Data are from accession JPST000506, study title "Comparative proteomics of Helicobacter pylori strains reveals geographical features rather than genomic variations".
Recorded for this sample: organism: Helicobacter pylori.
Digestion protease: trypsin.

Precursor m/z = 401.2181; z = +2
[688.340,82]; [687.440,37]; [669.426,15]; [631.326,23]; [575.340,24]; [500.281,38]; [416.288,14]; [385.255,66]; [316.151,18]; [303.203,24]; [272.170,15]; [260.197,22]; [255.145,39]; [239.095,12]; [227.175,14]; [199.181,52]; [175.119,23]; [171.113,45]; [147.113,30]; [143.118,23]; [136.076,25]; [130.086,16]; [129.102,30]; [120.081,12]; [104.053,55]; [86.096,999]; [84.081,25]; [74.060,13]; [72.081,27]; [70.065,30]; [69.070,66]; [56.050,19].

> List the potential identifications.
{"IGMDLPR": "almost certain, 99%"}

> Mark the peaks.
{"imm(P)": 70.065, "imm(L/I)": 86.096, "imm(M)": 104.053, "a2": 143.118, "b2": 171.113, "y1": 175.119, "y2-17": 255.145, "y2": 272.170, "y3": 385.255, "y4": 500.281, "y5": 631.326, "y6": 688.340}

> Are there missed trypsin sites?
No, none.